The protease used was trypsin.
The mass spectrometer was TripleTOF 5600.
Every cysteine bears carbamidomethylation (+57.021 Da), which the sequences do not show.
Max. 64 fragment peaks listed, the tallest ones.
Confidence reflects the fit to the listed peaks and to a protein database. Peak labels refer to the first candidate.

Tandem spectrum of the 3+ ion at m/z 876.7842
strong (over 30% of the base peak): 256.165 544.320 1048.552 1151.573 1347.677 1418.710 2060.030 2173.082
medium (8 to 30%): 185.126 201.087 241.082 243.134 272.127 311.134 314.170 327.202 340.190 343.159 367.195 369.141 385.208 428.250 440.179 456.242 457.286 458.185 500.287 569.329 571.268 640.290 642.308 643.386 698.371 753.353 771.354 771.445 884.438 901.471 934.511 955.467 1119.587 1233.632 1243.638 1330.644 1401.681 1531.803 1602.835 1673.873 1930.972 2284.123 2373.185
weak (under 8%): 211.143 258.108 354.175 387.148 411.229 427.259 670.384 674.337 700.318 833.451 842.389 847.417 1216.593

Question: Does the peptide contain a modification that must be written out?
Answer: No, there is none to report.

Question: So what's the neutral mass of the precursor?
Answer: Neutral mass = 3 × (m/z − 1.00728) = 2627.331 Da.

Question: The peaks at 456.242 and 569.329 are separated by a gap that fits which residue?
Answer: They sit 113.087 apart, and that matches leucine or isoleucine (L/I) (residue mass 113.084).

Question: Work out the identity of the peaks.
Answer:
internal-AL 185.126
internal-AE 201.087
internal-EL 243.134
b(3) 256.165
internal-EQ 258.108
internal-LAE 314.170
b(4) 327.202
internal-EEQ-H2O 369.141
internal-ALAE 385.208
internal-EEQ 387.148
a(5) 428.250
b(5) 456.242
y(4) 457.286
internal-EEQA 458.185
y(5) 544.320
b(6) 569.329
y(6) 643.386
y(12)++ 674.337
b(7) 698.371
y(7) 771.445
y(17)++ 901.471
y(8) 934.511
b(9) 955.467
y(9) 1048.552
y(10) 1119.587
y(21)++ 1151.573
y(11)-NH3 1216.593
y(11) 1233.632
y(23)++ 1243.638
y(12)-NH3 1330.644
y(12) 1347.677
y(13)-NH3 1401.681
y(13) 1418.710
y(14) 1531.803
y(15) 1602.835
y(16) 1673.873
y(18) 1930.972
y(19) 2060.030
y(20) 2173.082
y(21)-H2O 2284.123
y(22) 2373.185

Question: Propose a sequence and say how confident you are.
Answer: AALAELEEQAALANNANYQVSGPKR 0.99

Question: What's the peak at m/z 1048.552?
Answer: That's y(9) at m/z 1048.552, in other words the last 9 residues (NYQVSGPKR), charge 1+.